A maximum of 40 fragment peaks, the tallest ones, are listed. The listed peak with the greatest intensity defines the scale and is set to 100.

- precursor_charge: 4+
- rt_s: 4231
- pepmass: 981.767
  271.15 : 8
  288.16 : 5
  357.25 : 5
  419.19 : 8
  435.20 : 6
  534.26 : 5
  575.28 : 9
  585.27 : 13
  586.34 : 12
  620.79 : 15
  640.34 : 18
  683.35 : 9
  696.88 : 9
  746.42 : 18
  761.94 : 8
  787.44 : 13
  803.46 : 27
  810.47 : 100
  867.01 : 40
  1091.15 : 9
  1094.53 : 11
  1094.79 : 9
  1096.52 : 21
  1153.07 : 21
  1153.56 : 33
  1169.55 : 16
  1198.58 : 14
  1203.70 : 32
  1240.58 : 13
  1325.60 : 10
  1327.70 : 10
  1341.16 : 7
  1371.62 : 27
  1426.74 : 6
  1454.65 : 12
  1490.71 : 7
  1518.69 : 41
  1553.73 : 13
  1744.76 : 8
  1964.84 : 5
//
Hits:
  NRPLSDEELDAMFPEGYKVLPPPAGYVPIRTPARK, high, 90%
PTMs: none
Calculated mass: 3923.0404 Da
Matched intensity: 64%
Bond coverage: 11 of 34
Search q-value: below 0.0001
From protein: Splicing factor 3B subunit 1 (Sf3b1, Q99NB9)
Species: Mus musculus
Matched peaks: 271.15 (b2); 575.28 (int. PEGYK); 585.27 (b10 2+); 620.79 (b11 2+); 683.35 (b6); 761.94 (y14 2+); 810.47 (y15 2+); 867.01 (y16 2+); 1096.52 (b19 2+); 1153.07 (b20 2+); 1153.56 (b20 2+ 13C); 1169.55 (b10); 1203.70 (y22 2+); 1240.58 (b11); 1371.62 (b12); 1518.69 (b13); 1744.76 (b15); 1964.84 (b17)

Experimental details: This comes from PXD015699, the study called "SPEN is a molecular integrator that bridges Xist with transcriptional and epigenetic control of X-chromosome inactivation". Sample: Mus musculus. The study asks how the Xist-binding protein SPEN mediates gene silencing during X-chromosome loss of activity in mouse embryos and embryonic stem cells. Proteomics after GFP-trap pull-down from nuclear extracts was used to identify protein partners of SPEN's SPOC domain. Experimental condition: material: nuclear extract; extract: GFP-trap immunoprecipitate. Proteolysis: trypsin. How were the spectra acquired? On Q Exactive HF-X, using HCD.